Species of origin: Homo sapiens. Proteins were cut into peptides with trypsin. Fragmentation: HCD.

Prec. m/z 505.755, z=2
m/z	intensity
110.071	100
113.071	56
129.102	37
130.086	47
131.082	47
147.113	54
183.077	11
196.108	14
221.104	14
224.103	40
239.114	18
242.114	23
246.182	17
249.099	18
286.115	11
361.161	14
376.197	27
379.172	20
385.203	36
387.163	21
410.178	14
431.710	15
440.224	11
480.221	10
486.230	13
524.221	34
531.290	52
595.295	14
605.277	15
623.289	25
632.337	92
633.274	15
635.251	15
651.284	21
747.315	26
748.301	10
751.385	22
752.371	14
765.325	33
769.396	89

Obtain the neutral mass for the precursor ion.
1009.495 Da, which is the difference m/z − 1.00728 multiplied by 2.

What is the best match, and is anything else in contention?
(ac)-AQHTGNNVK
Assignment confidence: high

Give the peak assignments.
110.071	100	H immonium
113.071	56	?
129.102	37	y1-H2O
130.086	47	y1-NH3
131.082	47	?
147.113	54	y1
183.077	11	?
196.108	14	?
221.104	14	int HT-H2O
224.103	40	b2-H2O
239.114	18	int HT
242.114	23	b2
246.182	17	y2
249.099	18	?
286.115	11	int GNN
361.161	14	b3-H2O
376.197	27	y7-H2O^2+
379.172	20	b3
385.203	36	y7^2+
387.163	21	int TGNN
410.178	14	int HTGN
431.710	15	?
440.224	11	y8-H2O^2+
480.221	10	b4
486.230	13	?
524.221	34	?
531.290	52	y5
595.295	14	?
605.277	15	?
623.289	25	a6
632.337	92	y6
633.274	15	b6-H2O
635.251	15	?
651.284	21	b6
747.315	26	b7-H2O
748.301	10	b7-NH3
751.385	22	y7-H2O
752.371	14	y7-NH3
765.325	33	b7
769.396	89	y7